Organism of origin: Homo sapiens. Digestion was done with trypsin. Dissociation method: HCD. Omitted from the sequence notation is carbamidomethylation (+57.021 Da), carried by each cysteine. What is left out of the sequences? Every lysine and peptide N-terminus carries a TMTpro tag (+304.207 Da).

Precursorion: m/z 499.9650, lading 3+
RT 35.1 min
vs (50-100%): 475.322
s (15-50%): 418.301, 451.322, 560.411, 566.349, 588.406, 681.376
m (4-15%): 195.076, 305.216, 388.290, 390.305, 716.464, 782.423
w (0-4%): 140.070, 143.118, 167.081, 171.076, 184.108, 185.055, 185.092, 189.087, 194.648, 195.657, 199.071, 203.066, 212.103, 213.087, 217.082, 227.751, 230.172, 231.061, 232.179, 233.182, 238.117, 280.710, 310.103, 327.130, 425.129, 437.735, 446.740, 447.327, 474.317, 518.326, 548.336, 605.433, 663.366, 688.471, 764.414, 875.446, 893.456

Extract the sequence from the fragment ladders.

Precursor record: m/z 499.9650 | charge 3+ | neutral mass 1496.873 Da.

With water plus a proton (19.018) as the starting point, the y ladder from the C-terminus reads:
y1 451.322: +432.304 = K(+304.21)
y2 566.349: +115.027 = D
y3 681.376: +115.027 = D
y4 782.423: +101.047 = T
Delta (MH+ - last y): 715.46 = a gap that this step does not resolve

From the N-terminus, the b series, with one proton (1.007) as its origin:
b1 418.301: +417.294 = L/I with the terminal +304.21
b2 475.322: +57.021 = G
b3 588.406: +113.084 = L/I
b4 716.464: +128.058 = Q

matched_peptide = LGIQTDDK; calculated_mass = 1496.870 Da. Caveat: nothing in these steps tells L from I.

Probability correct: 0.99
Ion assignments: int. TD-CO 189.087; int. TD-H2O 199.071; int. DD-CO 203.066; int. TD 217.082; int. DD 231.061; intact tag 305.216; a1 390.305; b1 418.301; y5-H2O²⁺ 446.740; a2 447.327; y1 451.322; b2 475.322; y2-H2O 548.336; a3 560.411; y2 566.349; b3 588.406; y3-H2O 663.366; y3 681.376; a4 688.471; b4 716.464; y4-H2O 764.414; y4 782.423; y5-NH3 893.456